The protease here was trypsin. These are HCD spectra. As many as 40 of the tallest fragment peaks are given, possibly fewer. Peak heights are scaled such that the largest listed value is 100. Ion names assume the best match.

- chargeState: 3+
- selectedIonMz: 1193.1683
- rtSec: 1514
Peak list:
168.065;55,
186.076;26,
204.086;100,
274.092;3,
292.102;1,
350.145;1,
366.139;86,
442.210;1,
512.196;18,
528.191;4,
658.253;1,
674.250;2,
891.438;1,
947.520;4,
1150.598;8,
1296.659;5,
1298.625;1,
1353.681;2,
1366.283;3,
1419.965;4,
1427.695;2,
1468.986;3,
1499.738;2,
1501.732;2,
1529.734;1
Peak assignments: -
Candidates, best first: none found
Measured neutral mass: 3576.483 Da